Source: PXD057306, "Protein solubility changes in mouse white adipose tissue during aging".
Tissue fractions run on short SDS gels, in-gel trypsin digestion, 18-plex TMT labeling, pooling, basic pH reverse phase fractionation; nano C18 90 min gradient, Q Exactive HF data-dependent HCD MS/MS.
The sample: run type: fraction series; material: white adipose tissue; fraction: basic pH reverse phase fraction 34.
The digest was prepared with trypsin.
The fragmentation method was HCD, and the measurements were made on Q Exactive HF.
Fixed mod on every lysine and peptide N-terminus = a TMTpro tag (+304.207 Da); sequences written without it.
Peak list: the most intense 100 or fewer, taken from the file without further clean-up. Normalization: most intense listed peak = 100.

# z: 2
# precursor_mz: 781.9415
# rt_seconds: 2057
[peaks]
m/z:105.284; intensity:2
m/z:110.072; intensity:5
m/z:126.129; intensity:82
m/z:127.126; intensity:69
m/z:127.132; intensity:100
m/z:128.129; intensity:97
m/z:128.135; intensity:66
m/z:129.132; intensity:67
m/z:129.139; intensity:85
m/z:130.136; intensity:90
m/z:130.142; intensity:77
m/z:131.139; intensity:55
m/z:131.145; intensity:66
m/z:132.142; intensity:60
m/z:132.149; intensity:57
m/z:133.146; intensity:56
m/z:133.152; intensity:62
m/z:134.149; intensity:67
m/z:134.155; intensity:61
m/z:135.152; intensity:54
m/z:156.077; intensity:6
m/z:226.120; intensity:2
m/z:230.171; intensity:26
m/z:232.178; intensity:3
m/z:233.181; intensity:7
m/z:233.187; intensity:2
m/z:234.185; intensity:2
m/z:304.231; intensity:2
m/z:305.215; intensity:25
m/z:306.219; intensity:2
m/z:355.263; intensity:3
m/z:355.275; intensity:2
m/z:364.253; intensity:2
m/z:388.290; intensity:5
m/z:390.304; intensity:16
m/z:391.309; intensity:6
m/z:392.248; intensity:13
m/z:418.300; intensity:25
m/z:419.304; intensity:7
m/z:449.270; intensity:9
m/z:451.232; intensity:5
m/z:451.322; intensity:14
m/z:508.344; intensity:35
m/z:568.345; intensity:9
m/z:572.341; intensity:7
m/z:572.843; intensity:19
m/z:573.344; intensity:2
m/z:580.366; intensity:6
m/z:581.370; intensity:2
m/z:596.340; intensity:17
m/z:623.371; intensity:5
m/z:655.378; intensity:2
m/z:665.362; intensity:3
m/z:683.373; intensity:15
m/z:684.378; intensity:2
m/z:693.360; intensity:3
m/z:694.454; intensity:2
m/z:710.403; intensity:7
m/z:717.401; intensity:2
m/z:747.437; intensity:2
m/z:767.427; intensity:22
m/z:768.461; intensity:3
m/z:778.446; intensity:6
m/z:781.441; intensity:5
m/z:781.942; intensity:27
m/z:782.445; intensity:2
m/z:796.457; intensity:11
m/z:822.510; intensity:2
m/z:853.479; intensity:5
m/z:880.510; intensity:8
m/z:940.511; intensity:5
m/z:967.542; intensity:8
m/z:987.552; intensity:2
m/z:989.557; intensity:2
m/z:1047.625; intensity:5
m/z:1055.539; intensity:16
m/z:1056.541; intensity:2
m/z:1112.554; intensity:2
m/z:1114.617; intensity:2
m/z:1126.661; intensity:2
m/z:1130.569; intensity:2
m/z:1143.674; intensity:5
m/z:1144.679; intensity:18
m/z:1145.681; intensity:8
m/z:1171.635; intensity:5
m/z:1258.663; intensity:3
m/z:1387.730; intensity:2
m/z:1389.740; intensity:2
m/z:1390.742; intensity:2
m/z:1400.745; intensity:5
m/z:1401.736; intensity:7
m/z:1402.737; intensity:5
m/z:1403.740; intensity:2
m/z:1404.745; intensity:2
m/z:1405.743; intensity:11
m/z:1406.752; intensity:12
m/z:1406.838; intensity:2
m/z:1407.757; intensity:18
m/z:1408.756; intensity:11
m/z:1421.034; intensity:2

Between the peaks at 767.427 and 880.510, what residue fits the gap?
The gap amounts to 113.083; the matching residue is leucine or isoleucine (L/I) at residue mass 113.084.

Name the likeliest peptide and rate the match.
- SGFSLGSDGK, 99%

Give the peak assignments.
126.129 [tag reporter] | 127.126 [tag reporter] | 127.132 [tag reporter] | 128.129 [tag reporter] | 128.135 [tag reporter] | 129.132 [tag reporter] | 129.139 [tag reporter] | 130.136 [tag reporter] | 130.142 [tag reporter] | 131.139 [tag reporter] | 131.145 [tag reporter] | 132.142 [tag reporter] | 132.149 [tag reporter] | 133.146 [tag reporter] | 133.152 [tag reporter] | 134.149 [tag reporter] | 134.155 [tag reporter] | 135.152 [tag reporter] | 305.215 [whole tag] | 306.219 [whole tag isotope] | 364.253 [a1] | 392.248 [b1] | 449.270 [b2] | 451.322 [y1] | 508.344 [y2] | 568.345 [a3] | 596.340 [b3] | 623.371 [y3] | 655.378 [a4] | 665.362 [b4-H2O] | 683.373 [b4] | 684.378 [b4 isotope] | 710.403 [y4] | 767.427 [y5] | 768.461 [a5] | 778.446 [b5-H2O] | 781.942 [prec++] | 782.445 [prec++ isotope] | 796.457 [b5] | 853.479 [b6] | 880.510 [y6] | 940.511 [b7] | 967.542 [y7] | 1055.539 [b8] | 1056.541 [b8 isotope] | 1112.554 [b9] | 1114.617 [y8] | 1171.635 [y9]